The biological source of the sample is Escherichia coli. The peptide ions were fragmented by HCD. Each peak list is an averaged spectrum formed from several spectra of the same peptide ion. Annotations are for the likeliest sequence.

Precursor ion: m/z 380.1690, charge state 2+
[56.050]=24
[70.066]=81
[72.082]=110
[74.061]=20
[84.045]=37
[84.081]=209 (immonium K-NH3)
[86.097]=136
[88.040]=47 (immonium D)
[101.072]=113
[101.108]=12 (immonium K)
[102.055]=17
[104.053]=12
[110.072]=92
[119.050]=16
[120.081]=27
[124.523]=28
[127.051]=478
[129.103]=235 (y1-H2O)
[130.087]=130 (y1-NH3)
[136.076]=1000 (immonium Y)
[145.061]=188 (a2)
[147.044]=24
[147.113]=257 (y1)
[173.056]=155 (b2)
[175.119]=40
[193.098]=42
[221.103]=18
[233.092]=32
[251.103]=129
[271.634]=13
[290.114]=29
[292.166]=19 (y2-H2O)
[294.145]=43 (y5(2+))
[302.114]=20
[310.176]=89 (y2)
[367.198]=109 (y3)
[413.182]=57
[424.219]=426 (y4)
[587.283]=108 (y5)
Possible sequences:
1. GDYGGYK (confidence 0.99)
Modified residues: none; Formula: C34H46N8O12; Intensity explained: 66%; Bonds covered: 5 of 6; Source protein: 1,4-dihydroxy-2-naphthoyl-CoA synthase (menB, P0ABU0); Residues whose order the peaks leave open: G1-D2